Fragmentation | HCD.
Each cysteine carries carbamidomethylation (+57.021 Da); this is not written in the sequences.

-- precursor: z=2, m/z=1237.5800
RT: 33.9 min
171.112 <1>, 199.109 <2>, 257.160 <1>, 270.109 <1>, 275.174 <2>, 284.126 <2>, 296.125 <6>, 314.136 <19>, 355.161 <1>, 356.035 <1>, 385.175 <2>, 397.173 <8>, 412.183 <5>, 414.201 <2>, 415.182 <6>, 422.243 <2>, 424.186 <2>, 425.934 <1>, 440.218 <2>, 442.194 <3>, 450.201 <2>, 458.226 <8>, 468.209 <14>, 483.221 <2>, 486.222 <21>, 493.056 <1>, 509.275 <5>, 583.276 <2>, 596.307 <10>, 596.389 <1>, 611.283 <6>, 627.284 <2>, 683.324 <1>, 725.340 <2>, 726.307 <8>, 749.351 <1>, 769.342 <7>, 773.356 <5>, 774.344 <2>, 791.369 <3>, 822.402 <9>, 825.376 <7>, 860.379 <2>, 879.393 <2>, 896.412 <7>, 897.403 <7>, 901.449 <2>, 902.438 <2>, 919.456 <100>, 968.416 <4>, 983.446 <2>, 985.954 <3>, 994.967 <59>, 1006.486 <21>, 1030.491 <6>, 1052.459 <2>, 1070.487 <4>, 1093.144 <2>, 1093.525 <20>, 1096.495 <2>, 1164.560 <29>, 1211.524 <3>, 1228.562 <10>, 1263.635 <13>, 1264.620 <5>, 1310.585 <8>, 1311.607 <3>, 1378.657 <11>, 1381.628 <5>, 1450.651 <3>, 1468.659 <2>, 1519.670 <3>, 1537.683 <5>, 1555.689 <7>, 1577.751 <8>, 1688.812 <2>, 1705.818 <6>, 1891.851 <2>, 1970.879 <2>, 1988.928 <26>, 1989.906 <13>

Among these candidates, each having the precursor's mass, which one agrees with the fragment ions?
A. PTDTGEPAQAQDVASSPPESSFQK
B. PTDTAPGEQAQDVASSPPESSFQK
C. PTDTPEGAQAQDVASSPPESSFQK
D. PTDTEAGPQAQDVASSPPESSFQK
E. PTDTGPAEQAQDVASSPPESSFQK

Final answer: B, PTDTAPGEQAQDVASSPPESSFQK.

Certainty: 99%
Peak labels:
919.46,y8
994.97,y19(2+)
1164.56,y11
1988.93,y19
1006.49,y9
486.22,b5
1093.53,y10
314.14,b3
468.21,b5-18
1263.64,y12
1378.66,y13
1228.56,precursor-18(2+)
596.31,y5
822.40,y7
397.17,b4-18
1310.59,b13
458.23,a5
1577.75,y15
897.40,b9
1555.69,b16
769.34,b8
1030.49,y20(2+)
296.13,b3-18
415.18,b4
1705.82,y16
611.28,internal PGEQAQ
509.28,y4
1381.63,b14
1537.68,b16-18
412.18,internal PGEQ
985.95,y19-18(2+)
1211.52,b12
1450.65,b15-18
450.20,internal SSFQ
1096.50,b11
422.24,y3
1468.66,b15
902.44,y8-17
385.18,internal DTAP
199.11,b2
414.20,internal AQDV
725.34,y6
901.45,y8-18
879.39,b9-18
275.17,y2
483.22,internal PGEQA
583.28,b6
284.13,internal PGE
257.16,y2-18
355.16,internal APGE
171.11,a2